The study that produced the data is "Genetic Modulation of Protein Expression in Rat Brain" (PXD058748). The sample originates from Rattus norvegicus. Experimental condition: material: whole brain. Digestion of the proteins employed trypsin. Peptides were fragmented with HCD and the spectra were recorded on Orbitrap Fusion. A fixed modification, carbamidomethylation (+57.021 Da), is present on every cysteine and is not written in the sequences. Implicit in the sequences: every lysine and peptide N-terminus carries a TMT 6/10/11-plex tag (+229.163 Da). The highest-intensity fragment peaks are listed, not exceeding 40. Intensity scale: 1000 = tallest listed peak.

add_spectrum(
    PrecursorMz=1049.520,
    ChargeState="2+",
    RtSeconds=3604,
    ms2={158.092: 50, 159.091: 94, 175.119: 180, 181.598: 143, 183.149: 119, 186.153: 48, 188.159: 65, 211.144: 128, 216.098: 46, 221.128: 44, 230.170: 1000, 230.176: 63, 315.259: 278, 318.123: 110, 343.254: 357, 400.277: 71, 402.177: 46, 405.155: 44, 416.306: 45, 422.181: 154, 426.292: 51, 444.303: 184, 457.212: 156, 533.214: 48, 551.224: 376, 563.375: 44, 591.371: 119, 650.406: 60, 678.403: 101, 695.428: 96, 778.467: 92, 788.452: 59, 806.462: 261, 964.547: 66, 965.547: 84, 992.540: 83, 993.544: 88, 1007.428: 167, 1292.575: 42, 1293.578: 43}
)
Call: ITFSQWVPLMDESCR
Estimated probability: 99%
Calculated mass: 2097.0226 Da
Share of listed intensity explained: 88%
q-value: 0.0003
Protein match: Bifunctional epoxide hydrolase 2 (Ephx2, P80299)
Residues: 58-72
Species: Rattus norvegicus
Precursor neutral mass: 2097.025 Da
Order taken from the database: P8-D11, S13-C14
Annotation: 158.092 = y1-17; 159.091 = Imm-W; 175.119 = y1; 183.149 = internal PL-28; 211.144 = internal PL; 216.098 = internal SQ; 230.170 = tag ion; 315.259 = a1; 318.123 = y2-17; 343.254 = b1; 402.177 = internal SQW; 405.155 = y3-17; 416.306 = a2; 422.181 = y3; 426.292 = b2-18; 444.303 = b2; 457.212 = internal PLMD; 533.214 = y4-18; 551.224 = y4; 563.375 = a3; 591.371 = b3; 650.406 = a4; 678.403 = b4; 778.467 = a5; 788.452 = b5-18; 806.462 = b5; 964.547 = a6; 992.540 = b6; 993.544 = b6 iso1; 1007.428 = y8; 1292.575 = y10; 1293.578 = y10 iso1